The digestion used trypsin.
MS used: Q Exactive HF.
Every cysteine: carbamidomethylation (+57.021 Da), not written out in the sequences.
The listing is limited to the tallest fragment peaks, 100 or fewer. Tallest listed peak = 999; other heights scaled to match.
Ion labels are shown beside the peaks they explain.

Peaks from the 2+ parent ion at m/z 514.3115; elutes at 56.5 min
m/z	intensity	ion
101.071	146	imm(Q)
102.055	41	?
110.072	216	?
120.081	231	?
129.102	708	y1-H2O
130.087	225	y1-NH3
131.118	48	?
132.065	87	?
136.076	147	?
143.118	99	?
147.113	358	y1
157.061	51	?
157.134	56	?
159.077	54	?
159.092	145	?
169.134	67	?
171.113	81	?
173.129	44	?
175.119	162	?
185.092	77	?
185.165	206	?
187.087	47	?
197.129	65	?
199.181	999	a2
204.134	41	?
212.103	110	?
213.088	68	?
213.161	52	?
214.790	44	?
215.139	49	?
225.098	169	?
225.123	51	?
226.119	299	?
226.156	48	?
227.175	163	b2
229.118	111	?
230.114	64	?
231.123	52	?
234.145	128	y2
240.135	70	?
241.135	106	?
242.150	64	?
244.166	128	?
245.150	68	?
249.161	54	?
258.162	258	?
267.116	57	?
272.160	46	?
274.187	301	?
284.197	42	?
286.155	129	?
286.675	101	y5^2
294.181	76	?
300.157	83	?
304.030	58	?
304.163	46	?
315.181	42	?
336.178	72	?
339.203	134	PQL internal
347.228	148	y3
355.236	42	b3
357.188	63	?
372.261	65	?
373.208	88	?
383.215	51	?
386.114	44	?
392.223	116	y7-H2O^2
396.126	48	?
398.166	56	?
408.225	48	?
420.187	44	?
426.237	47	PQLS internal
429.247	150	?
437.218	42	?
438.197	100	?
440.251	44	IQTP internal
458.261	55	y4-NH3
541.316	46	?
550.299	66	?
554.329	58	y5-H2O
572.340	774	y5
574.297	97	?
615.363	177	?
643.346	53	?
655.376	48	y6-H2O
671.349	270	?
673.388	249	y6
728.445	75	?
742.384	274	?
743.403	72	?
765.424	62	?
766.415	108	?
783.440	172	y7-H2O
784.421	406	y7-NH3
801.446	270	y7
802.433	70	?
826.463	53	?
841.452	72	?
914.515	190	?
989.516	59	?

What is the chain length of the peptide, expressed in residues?
It contains 9 residues.

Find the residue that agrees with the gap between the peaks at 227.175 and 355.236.
The residue mass of glutamine (Q) is 128.059, which matches the gap of 128.061.

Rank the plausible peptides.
{"LIQTPQLSK": 0.99}

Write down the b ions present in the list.
b2 and b3.

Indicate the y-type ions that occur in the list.
y1, y2, y3, y5, y6 and y7.

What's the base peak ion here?
The peak at m/z 199.181 belongs to a2, i.e. the first 2 residues (LI), charge 1+, minus CO.